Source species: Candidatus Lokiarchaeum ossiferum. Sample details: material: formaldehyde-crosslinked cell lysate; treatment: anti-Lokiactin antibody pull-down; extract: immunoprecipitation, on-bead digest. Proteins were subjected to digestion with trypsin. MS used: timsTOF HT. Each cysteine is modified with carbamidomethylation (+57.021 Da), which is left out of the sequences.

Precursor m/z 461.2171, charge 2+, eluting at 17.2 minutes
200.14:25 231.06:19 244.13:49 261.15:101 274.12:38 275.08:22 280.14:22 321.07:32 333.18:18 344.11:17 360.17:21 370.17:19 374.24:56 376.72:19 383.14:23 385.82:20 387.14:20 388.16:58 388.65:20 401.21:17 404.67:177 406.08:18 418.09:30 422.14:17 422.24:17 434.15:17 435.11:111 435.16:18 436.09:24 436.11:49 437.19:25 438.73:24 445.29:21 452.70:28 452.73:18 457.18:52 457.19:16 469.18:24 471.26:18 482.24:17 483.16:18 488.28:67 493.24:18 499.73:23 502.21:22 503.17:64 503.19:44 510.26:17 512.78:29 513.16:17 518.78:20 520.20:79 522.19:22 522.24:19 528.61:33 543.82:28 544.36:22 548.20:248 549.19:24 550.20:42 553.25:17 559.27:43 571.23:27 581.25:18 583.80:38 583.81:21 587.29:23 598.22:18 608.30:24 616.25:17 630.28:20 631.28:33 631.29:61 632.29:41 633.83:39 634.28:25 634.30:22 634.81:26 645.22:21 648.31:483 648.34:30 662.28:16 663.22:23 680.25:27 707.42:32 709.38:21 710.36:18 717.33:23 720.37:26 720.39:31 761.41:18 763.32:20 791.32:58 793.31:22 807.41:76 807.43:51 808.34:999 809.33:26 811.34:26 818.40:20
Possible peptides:
#1 ICCNINK	0.99
Modified residues: only the fixed ones | Matched intensity: 57% | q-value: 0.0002 | Residues the ladder does not order: N6-K7
Labelled peaks: 244.13 y2-NH3 | 261.15 y2 | 274.12 b2 | 275.08 int. CN | 321.07 int. CC | 374.24 y3 | 388.16 int. CNI | 404.67 y6^2+ | 434.15 b3 | 435.11 int. CCN | 452.70 precursor-NH3^2+ | 471.26 y4-NH3 | 488.28 y4 | 502.21 int. CNIN | 520.20 a4 | 548.20 b4 | 631.28 y5-NH3 | 648.31 y5 | 791.32 y6-NH3 | 808.34 y6